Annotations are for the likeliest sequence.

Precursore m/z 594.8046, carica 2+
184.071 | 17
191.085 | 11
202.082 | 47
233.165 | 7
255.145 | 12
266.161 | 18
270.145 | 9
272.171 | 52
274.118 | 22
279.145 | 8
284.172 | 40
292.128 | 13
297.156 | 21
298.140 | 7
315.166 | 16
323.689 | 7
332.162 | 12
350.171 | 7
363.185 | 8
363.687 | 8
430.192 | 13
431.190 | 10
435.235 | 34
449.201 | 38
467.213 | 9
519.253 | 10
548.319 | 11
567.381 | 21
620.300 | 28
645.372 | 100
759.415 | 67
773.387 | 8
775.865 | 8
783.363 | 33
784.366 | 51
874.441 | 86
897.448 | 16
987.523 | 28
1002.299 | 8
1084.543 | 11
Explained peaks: 184.071 = b2-H2O; 202.082 = b2; 255.145 = y2-NH3; 272.171 = y2; 297.156 = b3-H2O; 298.140 = b3-NH3; 315.166 = b3; 430.192 = b4; 435.235 = y3; 548.319 = y4; 645.372 = y5; 759.415 = y6; 874.441 = y7; 987.523 = y8
Proposed peptide: NSIDNPIYPR (99%)
Chemical formula: C52H81N15O17
Precursor error: +1.0 ppm
Explained intensity: 55%
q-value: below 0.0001
Protein: Outer membrane protein assembly factor BamA (CT0266, Q8KFQ6)
Species: Chlorobaculum tepidum
Neutral mass: 1187.595 Da
Order taken from the database: N1-S2, P9-R10
Apparently also in the isolation window: GSFLYTASGER, charge 2, m/z 594.29; its peaks: 292.128 = b3; 519.253 = y5; 620.300 = y6; 783.363 = y7

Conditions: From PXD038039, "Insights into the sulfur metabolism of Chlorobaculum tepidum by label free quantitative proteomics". This one is from Chlorobaculum tepidum TLS. Sample conditions: material: whole cell lysate; time: 40 hours post incubation. Digestion protease: trypsin. The fragments were produced by HCD.